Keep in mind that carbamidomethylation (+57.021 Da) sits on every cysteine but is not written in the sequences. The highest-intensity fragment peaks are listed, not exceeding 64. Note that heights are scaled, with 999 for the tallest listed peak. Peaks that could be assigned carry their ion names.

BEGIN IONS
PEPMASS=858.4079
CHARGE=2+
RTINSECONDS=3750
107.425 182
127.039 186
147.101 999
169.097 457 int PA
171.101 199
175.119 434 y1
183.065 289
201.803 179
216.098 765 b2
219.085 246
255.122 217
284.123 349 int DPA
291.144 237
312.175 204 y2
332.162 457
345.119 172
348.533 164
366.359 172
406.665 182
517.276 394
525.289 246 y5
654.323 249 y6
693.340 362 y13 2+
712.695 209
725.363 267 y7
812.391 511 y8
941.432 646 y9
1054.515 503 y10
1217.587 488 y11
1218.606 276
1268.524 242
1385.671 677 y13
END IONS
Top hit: NTDPAYLESAEAAAHR
Reliability: 99%
Modifications: none; Precursor error: +5.9 ppm; Explained intensity: 55%; Cleavages seen: 11 of 15; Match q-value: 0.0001; Precursor neutral mass: 1714.801 Da; Stretches of unproven order: N1-T2, P4-A5

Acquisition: Taxonomy: Chlamydomonas reinhardtii. Sample details: strain: 21gr (CC-1690, mt+); genotype: wild type; material: cilia. Cleaved with trypsin. Tandem mass spectra were obtained on Q Exactive HF by means of HCD fragmentation.